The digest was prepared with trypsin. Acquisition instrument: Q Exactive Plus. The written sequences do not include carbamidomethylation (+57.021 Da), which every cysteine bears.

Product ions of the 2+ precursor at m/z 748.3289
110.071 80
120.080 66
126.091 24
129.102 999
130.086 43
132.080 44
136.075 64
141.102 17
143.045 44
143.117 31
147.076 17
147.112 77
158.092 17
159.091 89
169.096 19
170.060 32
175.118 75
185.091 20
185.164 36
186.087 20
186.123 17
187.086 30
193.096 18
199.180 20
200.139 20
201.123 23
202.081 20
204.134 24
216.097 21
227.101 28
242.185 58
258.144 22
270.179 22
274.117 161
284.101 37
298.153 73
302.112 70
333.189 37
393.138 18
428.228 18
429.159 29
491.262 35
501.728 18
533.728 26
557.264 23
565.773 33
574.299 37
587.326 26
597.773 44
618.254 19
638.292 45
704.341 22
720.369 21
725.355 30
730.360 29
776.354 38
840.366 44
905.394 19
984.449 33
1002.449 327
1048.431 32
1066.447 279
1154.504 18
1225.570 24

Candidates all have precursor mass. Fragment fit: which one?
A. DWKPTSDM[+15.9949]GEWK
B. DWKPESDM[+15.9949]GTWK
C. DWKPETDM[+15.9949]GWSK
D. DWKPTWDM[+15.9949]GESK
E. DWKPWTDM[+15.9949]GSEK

Best fit: B
The counts of b and y ions that match are 6 for A, 8 for B, 6 for C, 5 for D and 5 for E.

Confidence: 0.99
Fragment ions: 147.11: y1+, 333.19: y2+, 491.26: y4+, 638.29: y5+, 1066.45: y9+, 533.73: y9++, 597.77: y10++, 302.11: b2+, 129.10: y1-H2O+, 130.09: y1-NH3+, 574.30: y5-CH4SO+, 776.35: y7-CH4SO+, 905.39: y8-CH4SO+, 1002.45: y9-CH4SO+, 1048.43: y9-H2O+, 501.73: y9-CH4SO++, 565.77: y10-CH4SO++, 284.10: b2-H2O+, 274.12: a2+, 429.16: internal PESD, 159.09: Imm-W